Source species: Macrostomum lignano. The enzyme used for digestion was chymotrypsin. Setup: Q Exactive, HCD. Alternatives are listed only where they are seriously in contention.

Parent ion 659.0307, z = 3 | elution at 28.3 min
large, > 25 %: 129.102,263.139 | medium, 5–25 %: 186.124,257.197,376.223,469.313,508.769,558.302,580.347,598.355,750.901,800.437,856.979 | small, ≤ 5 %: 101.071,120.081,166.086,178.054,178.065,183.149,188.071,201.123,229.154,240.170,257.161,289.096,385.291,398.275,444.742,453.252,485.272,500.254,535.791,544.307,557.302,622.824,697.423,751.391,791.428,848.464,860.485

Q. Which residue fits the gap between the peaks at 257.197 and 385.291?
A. They sit 128.094 apart, and that matches lysine (K) (residue mass 128.095).

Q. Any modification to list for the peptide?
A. Yes, this peptide has carbamidomethylation on C7.

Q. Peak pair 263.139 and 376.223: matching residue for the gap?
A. The observed gap, 113.084, agrees with the residue mass of leucine or isoleucine (L/I), 113.084.

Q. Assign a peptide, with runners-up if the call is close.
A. KKKTNQC[+57.0215]QVEAGKVLPF, probability 99%

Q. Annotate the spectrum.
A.
166.09  y1
263.14  y2
376.22  y3
860.49  y8
544.31  y10^2
257.20  b2
129.10  b2^2
385.29  b3
444.74  b7^2
508.77  b8^2
558.30  b9^2
622.82  b10^2
750.90  b13^2
800.44  b14^2
856.98  b15^2
240.17  b2-NH3
469.31  b4-NH3
500.25  b8-NH3^2
791.43  b14-H2O^2
848.46  b15-NH3^2
186.12  internal-GK
257.16  internal-AGK
289.10  internal-QC[+57.0215]
398.28  internal-GKVL
101.07  Q immonium
120.08  F immonium

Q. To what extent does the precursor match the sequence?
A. The theoretical value, m/z 659.0313, yields a relative error of -0.9 ppm.

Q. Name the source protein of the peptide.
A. VWFD domain-containing protein (A0A1I8H5S9), residues 2206 to 2222 (shared; other genes: 3).

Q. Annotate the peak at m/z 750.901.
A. m/z 750.901 is assigned as b13^2, that is, the first 13 residues (KKKTNQCQVEAGK), charge 2+.

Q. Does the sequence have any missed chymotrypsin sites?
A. No missed sites.